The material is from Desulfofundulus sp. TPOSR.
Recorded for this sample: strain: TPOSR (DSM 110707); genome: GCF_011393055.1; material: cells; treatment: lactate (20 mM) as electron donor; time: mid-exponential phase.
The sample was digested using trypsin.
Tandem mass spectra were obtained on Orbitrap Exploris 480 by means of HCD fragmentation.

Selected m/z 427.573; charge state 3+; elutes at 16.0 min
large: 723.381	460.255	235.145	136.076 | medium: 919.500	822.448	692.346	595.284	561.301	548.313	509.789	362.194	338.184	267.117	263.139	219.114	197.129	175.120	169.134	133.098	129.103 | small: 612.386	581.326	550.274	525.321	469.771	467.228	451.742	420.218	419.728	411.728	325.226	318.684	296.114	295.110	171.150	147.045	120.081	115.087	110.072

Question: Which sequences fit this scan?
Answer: YVVPVKQEYR [secure, 99%]

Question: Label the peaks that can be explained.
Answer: 136.08 = imm. Y; 169.13 = internal-VP-CO; 175.12 = y(1); 197.13 = internal-VP; 235.15 = a(2); 263.14 = b(2); 325.23 = internal-PVK; 338.18 = y(2); 362.19 = y(5)++; 411.73 = y(6)++; 451.74 = y(7)-NH3++; 460.26 = y(7)++; 467.23 = y(3); 509.79 = y(8)++; 595.28 = y(4); 723.38 = y(5); 822.45 = y(6); 919.50 = y(7)

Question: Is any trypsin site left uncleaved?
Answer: The sequence shows 1: after K6.

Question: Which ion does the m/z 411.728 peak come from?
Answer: The ion at m/z 411.728 is y(6)++, corresponding to the last 6 residues (VKQEYR), charge 2+.

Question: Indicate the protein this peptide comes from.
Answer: Endonuclease MutS2 (mutS2, A0A1M6F579, Desulfofundulus thermosubterraneus), residues 252 to 261.